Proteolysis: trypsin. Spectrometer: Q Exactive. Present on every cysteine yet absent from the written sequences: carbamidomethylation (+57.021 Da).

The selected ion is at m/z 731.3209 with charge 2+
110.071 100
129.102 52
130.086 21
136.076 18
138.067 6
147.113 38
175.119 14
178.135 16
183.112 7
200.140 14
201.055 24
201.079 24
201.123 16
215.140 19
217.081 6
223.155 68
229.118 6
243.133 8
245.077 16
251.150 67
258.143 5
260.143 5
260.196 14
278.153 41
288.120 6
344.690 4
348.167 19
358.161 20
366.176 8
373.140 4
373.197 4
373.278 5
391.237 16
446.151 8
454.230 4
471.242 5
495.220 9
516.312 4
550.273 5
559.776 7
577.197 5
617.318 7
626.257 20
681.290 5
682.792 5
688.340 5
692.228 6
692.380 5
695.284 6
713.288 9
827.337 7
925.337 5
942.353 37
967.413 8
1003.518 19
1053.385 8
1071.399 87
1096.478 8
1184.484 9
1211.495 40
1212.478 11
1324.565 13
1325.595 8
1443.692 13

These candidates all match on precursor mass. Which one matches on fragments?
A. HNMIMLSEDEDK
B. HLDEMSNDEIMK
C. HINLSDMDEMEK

Answer B: HLDEMSNDEIMK.

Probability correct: 99%
Assigned peaks: 110.071 (H immonium), 1071.399 (b9), 223.155 (a2), 251.150 (b2), 129.102 (y1-H2O), 278.153 (y2), 1211.495 (y10), 147.113 (y1), 942.353 (b8), 130.086 (y1-NH3), 626.257 (b5), 358.161 (internal-LDE), 348.167 (b3-H2O), 215.140 (internal-EI-CO), 201.123 (internal-LD-CO), 245.077 (internal-DE), 391.237 (y3), 1324.565 (y11), 495.220 (b4), 1184.484 (b10), 713.288 (b6), 243.133 (internal-EI), 366.176 (b3), 1096.478 (y9), 1053.385 (b9-H2O), 446.151 (internal-SNDE), 967.413 (y8), 827.337 (b7), 217.081 (internal-DE-CO), 229.118 (internal-LD), 695.284 (b6-H2O), 925.337 (b8-NH3), 260.143 (y2-H2O)